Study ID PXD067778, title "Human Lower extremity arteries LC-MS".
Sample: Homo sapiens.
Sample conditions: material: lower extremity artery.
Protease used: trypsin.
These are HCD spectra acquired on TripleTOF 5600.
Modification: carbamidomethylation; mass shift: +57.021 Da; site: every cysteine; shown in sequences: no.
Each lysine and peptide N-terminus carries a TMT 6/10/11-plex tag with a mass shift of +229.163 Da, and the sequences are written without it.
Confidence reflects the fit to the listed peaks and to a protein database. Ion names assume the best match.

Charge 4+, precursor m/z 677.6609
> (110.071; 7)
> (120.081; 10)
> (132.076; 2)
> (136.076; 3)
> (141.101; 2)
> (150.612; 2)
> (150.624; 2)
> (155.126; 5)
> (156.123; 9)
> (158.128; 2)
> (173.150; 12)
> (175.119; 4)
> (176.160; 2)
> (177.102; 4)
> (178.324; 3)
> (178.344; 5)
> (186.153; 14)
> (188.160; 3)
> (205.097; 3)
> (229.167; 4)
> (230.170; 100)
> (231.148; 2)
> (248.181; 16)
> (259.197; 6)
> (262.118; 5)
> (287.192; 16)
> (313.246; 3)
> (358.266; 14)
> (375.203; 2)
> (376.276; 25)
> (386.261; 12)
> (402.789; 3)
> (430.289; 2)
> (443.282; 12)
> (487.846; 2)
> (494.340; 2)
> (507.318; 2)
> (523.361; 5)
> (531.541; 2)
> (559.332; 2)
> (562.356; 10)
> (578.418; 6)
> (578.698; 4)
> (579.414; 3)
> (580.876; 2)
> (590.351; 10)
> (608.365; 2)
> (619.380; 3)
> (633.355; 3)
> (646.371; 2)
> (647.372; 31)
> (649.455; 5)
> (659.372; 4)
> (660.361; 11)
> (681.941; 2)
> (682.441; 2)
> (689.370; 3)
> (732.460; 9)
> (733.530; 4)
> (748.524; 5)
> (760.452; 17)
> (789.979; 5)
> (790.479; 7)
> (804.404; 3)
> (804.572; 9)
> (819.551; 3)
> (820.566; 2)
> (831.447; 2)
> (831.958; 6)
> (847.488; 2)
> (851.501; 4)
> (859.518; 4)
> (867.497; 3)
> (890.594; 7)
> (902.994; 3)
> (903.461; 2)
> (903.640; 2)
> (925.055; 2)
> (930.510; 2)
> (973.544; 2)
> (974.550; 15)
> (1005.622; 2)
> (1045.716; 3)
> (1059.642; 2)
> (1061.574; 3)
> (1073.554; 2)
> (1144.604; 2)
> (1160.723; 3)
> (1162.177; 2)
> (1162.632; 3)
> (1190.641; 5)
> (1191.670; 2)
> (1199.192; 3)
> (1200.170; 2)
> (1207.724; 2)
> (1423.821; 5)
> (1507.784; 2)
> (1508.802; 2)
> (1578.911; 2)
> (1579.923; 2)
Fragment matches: y1 +K = 376.276; y2 +K = 733.530; y3 +A = 804.572; y3++ = 402.789; y4 +V = 903.640; y5++ +A = 487.846; y6 +A = 1045.716; y6++ = 523.361; y7++ +D = 580.876; y10+++ +SEK = 578.698; y11++ +D = 925.055; y14++ +GLV = 1059.642; b1 +G = 287.192; b2 +V = 386.261; b3 +G = 443.282; b4 +F = 590.351; b5 +G = 647.372; b6 +L = 760.452; b7 +V = 859.518; b8 +D = 974.550; b9 +S = 1061.574; b12++ +EKD = 831.958; b14++ +AA = 902.994; a1 = 259.197; a2 = 358.266; a4 = 562.356; a5 = 619.380; a6 = 732.460; int GFG = 262.118; int GFGL = 375.203; int DSEK = 689.370; F immonium = 120.081; cleaved tag = 230.170
Proposed peptide: GVGFGLVDSEKDAAVAKK (99%)
Elemental formula: C111[13C]16H211N25[15N]4O34 | Theoretical neutral mass: 2706.6091 Da | Precursor mass error: +2.0 ppm | Intensity explained: 59% | Bond coverage: 16 of 17 | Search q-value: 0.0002 | From protein: Calsequestrin-1 (CASQ1, P31415) | Protein positions: 103-120 | Protein's organism: Homo sapiens | Measured neutral mass: 2706.614 Da | Order not shown by the fragments: E10-K11